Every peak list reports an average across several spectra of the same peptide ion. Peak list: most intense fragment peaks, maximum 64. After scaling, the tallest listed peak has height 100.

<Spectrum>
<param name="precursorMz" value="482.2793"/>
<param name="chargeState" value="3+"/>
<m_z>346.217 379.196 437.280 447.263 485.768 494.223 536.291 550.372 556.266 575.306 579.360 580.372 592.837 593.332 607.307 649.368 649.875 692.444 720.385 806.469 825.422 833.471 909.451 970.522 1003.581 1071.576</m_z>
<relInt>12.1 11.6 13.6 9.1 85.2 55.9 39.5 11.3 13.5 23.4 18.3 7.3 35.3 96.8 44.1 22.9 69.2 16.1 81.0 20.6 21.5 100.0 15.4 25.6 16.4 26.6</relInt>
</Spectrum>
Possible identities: {"FLLTHLLLDTMK": "secure"}
Calculated mass: 1443.8160 Da | Explained intensity: 59% | Backbone bonds with an ion: 9 of 11 | Order not fixed by the main ion series: T10-K12
Assignments: 833.47 = y7, 485.77 = y8++, 720.39 = y6, 494.22 = y4, 607.31 = y5, 536.29 = y9++, 592.84 = y10++, 1071.58 = y9, 970.52 = y8, 649.37 = y11++, 379.20 = y3

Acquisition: Species: Zea mays. Fragmentation mode: CID.